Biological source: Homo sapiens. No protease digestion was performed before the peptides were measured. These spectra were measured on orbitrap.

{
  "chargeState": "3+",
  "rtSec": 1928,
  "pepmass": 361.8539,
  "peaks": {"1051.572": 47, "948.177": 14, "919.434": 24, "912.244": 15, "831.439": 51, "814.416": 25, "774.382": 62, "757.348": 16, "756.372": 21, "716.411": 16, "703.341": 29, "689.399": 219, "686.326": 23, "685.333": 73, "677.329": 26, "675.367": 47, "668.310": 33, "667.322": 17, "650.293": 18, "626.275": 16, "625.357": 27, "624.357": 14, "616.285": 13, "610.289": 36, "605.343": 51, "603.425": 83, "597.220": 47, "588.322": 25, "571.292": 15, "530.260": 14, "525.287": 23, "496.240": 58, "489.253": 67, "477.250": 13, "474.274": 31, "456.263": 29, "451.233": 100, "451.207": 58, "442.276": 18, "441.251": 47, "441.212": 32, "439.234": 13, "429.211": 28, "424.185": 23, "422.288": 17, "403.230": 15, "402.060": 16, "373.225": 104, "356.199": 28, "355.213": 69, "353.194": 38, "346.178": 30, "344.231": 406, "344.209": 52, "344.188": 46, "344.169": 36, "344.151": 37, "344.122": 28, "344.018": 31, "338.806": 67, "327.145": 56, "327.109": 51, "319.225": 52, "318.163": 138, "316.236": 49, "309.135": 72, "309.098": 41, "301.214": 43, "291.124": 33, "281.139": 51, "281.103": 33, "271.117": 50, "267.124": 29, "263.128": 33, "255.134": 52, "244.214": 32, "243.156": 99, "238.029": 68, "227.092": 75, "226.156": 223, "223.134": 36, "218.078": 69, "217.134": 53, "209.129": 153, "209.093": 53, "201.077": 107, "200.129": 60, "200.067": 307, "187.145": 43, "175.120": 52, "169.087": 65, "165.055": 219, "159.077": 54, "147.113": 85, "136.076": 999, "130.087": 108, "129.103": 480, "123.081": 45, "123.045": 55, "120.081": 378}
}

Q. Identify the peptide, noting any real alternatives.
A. KPFTNKDAY - 99%

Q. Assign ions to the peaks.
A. immonium F at 120.081, immonium Y at 136.076, b2-NH3 at 209.129, b2 at 226.156, int(PFT) at 346.178, b3-H2O at 355.213, b3-NH3 at 356.199, b3 at 373.225, int(NKDA) at 429.211, b4-H2O at 456.263, b4 at 474.274, y4 at 496.240, b5-NH3 at 571.292, b5 at 588.322, y5 at 610.289, int(PFTNKD) at 703.341, b6 at 716.411, b7-NH3 at 814.416, b7 at 831.439

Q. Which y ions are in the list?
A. y4 and y5.

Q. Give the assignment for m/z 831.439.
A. The peak at m/z 831.439 is assigned to b7, which represents the first 7 residues (KPFTNKD), charge 1+.

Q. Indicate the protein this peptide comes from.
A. A-kinase anchor protein 13 (AKAP13, Q12802), residues 1810 to 1818.

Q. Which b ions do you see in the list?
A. b2, b3, b4, b5, b6 and b7.